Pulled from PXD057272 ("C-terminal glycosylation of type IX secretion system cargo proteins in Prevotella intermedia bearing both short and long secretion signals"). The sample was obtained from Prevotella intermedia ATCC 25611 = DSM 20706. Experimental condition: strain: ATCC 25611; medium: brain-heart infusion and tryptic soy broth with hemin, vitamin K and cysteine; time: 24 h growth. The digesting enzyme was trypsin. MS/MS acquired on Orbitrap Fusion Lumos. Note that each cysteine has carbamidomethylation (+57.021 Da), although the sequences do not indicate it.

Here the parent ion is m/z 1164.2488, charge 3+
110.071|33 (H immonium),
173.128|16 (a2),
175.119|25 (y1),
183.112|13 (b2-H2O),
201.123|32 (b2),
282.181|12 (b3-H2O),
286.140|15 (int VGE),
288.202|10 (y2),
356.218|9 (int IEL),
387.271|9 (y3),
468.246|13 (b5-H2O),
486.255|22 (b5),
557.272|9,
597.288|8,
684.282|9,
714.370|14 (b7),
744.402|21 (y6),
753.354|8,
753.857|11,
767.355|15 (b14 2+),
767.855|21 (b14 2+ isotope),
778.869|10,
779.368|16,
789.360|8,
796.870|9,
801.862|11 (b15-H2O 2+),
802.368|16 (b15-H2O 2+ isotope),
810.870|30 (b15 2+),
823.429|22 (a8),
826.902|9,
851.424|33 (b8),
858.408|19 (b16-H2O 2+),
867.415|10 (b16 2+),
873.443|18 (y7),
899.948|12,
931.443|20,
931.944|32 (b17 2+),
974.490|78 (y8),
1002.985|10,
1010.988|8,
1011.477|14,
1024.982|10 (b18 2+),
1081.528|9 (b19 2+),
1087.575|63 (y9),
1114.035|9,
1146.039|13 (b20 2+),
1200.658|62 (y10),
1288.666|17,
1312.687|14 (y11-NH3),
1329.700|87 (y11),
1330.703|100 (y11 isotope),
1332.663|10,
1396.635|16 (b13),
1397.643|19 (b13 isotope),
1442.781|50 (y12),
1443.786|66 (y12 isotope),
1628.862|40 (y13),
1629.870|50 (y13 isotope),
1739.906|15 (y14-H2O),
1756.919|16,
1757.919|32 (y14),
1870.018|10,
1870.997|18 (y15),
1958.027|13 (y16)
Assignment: VTVGEVEHPM[Oxidation]TEAHSIQ[Deamidated]WIELITENNEVLR
Conf.: likely
Lower-ranked matches: VTVGEVEHPM[Oxidation]TEAHSIQWIELITENNEVLR at M+1 (long shot)
Neutral mass: 3489.725 Da